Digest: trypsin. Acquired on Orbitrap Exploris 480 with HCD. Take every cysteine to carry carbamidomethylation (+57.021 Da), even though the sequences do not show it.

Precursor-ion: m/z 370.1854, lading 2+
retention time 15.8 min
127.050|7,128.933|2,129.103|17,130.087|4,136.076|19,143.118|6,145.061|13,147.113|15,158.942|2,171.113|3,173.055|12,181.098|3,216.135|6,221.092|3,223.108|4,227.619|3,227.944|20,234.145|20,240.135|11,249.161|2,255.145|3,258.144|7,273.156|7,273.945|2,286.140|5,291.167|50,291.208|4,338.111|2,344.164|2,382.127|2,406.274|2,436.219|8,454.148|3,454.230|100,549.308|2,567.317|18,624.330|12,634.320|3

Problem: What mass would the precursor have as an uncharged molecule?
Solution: Computed: 738.356 Da. Method: (m/z − 1.00728) × 2.

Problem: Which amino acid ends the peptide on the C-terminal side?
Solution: Lysine, K.

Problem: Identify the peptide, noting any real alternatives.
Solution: DGLYGSK
Posterior probability: 99%

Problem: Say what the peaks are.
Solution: 129.103 (y1-H2O) | 130.087 (y1-NH3) | 136.076 (imm(Y)) | 143.118 (int(GL-CO)) | 145.061 (a2) | 147.113 (y1) | 171.113 (int(GL)) | 173.055 (b2) | 216.135 (y2-H2O) | 221.092 (int(YG)) | 227.619 (y4^2+) | 234.145 (y2) | 258.144 (a3) | 273.156 (y3-H2O) | 286.140 (b3) | 291.167 (y3) | 436.219 (y4-H2O) | 454.230 (y4) | 549.308 (y5-H2O) | 567.317 (y5) | 624.330 (y6)

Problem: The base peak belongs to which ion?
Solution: Identity of m/z 454.230: y4 - the last 4 residues (YGSK), charge 1+.

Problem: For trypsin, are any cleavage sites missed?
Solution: No site was missed.

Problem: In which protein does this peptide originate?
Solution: Methanethiol oxidase (GW7_10561, G5AK02, Heterocephalus glaber), residues 243 to 249 (shared; other genes: 1).